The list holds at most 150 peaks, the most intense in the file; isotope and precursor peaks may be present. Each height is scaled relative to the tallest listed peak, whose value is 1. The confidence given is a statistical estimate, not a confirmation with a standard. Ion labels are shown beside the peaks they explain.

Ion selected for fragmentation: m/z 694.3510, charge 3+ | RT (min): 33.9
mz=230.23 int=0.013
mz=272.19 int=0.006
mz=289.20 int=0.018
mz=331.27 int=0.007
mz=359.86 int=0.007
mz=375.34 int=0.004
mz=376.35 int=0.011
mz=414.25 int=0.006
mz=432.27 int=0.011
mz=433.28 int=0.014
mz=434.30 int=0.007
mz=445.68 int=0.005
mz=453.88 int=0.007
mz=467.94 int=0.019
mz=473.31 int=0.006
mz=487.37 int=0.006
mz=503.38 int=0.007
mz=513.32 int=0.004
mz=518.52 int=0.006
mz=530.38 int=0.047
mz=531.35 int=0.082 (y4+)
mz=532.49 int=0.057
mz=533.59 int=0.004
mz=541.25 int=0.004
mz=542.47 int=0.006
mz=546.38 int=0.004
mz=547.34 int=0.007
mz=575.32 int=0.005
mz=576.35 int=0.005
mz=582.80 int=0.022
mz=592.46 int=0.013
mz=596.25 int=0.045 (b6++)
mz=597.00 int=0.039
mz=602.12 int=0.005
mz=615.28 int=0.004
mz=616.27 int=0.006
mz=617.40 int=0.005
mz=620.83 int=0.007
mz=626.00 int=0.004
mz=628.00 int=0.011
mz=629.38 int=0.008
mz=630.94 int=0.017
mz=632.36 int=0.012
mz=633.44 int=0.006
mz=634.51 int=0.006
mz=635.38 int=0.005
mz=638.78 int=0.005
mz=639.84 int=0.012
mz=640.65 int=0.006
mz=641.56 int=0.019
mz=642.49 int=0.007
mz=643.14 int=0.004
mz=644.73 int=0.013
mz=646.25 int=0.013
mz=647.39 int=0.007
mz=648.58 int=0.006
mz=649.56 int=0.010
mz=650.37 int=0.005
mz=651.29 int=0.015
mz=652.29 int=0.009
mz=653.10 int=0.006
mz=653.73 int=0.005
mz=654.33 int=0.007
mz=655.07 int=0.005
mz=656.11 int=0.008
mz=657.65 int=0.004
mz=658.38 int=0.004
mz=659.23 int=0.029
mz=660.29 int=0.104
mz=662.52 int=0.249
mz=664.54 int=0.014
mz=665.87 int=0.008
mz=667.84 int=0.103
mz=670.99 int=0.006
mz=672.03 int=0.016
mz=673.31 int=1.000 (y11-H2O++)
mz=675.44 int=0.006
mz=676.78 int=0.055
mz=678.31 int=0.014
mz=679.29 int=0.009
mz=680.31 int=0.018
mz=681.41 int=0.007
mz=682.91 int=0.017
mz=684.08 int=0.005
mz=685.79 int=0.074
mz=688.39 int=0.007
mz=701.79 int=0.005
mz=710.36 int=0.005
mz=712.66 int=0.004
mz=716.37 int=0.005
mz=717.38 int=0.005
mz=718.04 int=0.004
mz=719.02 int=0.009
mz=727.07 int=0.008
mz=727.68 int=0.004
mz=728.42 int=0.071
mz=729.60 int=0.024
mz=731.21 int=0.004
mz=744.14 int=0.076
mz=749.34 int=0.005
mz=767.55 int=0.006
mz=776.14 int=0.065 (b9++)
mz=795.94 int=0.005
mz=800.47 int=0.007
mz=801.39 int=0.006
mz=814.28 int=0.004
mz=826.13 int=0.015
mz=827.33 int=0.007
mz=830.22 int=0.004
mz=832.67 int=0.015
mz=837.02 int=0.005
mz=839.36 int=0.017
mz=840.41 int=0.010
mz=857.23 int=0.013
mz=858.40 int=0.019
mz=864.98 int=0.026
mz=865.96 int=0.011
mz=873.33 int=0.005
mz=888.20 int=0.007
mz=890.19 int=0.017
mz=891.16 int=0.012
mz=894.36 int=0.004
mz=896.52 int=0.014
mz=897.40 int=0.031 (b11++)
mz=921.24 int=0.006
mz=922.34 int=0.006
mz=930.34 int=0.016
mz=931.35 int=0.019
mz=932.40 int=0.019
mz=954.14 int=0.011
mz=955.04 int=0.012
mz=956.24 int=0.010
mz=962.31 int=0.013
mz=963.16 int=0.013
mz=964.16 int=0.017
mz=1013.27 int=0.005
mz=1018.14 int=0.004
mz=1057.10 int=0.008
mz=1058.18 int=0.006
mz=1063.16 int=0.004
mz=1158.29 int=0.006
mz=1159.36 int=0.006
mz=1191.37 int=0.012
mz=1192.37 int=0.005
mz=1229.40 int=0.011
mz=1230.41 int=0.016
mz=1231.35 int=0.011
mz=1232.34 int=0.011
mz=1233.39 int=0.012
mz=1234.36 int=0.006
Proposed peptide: (tmt)-MK(tmt)SEEQPM(ox)DLENR
Match confidence: 98%
Modified residues: a TMT 6/10/11-plex tag on the N-terminus, a TMT 6/10/11-plex tag on K2 and oxidation on M8
Molecular formula: C80[13C]8H147N21[15N]2O30S2
Monoisotopic mass: 2080.0335 Da
Intensity explained: 37%
Backbone bonds with an ion: 3 of 12
Measured neutral mass: 2080.031 Da
Residues the ladder does not order: M1-Q6, P7-D9, L10-E11, N12-R13

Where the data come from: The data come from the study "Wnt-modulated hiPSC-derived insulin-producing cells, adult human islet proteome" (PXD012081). Sampled organism(s): Homo sapiens. Conditions of this sample: run type: fraction series; material: hiPSC-derived pancreatic endocrine cells and adult pancreatic islets (mixed in TMT pool); extract: basic pH reversed-phase peptide fraction. Protease used: trypsin. Fragment spectra were generated by CID and measured on Orbitrap Fusion. The fragment scans are low resolution (about ±0.5 m/z).